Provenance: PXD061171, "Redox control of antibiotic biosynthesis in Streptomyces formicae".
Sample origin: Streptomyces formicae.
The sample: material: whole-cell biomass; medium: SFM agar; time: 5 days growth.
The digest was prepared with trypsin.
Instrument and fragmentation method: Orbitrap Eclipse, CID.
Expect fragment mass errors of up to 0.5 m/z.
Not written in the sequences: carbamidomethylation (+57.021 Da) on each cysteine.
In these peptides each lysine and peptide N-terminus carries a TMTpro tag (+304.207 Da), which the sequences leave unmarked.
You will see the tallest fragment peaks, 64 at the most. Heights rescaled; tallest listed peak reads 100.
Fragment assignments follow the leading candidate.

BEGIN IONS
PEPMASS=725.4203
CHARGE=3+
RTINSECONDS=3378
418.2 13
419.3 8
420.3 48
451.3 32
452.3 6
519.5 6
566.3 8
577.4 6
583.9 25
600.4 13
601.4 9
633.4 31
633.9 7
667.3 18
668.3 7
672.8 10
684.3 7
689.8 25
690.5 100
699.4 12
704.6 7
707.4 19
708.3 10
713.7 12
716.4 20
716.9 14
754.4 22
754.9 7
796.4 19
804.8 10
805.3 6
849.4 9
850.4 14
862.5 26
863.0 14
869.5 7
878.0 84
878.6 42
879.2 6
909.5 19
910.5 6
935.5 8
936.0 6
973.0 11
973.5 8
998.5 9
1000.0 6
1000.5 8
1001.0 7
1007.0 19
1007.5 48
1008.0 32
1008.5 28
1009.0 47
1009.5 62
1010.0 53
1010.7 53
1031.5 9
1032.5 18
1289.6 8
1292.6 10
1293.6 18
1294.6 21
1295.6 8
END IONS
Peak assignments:
451.3 y1
566.3 y2
667.3 y3
796.4 y4
849.4 y9++
878.0 y10++
420.3 b1
519.5 b4++
583.9 b5++
689.8 b7++
754.4 b8++
804.8 b9++
862.5 b10++
633.4 y8++ or b6++
909.5 y5 or b3
452.3 y1 iso1
668.3 y3 iso1
Candidate: DGKQEVLETDK [confident]
Calculated mass: 2173.2412 Da; Intensity explained: 31%; Cleavages seen: 8 of 10; From protein: Dihydrolipoyl dehydrogenase (KY5_0322, A0A291Q0T0); Position in protein: 256-266; Taxon: Streptomyces formicae; Precursor neutral mass: 2173.239 Da; Order not fixed by the main ion series: K3-Q4, V6-L7